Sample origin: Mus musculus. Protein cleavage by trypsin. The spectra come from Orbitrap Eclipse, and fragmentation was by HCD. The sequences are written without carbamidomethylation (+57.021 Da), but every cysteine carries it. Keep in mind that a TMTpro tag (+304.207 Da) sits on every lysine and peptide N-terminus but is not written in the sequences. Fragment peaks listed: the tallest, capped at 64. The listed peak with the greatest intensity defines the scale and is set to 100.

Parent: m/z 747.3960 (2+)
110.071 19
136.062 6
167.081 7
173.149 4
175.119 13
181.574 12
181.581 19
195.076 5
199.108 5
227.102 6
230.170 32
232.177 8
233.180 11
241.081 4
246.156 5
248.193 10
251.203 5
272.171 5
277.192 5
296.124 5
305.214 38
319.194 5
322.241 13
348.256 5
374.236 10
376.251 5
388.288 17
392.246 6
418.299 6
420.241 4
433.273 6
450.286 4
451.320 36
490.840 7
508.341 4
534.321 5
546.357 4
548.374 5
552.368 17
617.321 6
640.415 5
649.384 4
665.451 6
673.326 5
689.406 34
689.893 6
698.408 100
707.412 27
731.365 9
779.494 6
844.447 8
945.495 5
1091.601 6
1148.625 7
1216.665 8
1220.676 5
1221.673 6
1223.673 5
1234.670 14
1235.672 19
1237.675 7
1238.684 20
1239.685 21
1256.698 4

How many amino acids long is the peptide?
7 residues.

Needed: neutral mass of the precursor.
1492.777 Da, i.e. (m/z − 1.00728) × 2.

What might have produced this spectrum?
S(ph)NENITK (prob. 0.98)

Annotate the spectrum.
intact tag = 305.21, y1 = 451.32, y2 = 552.37, b3-H3PO4 = 617.32, y3 = 665.45, parent-H3PO4++ = 698.41, b4-H3PO4 = 731.37, y4 = 779.49, b5-H3PO4 = 844.45, b6-H3PO4 = 945.50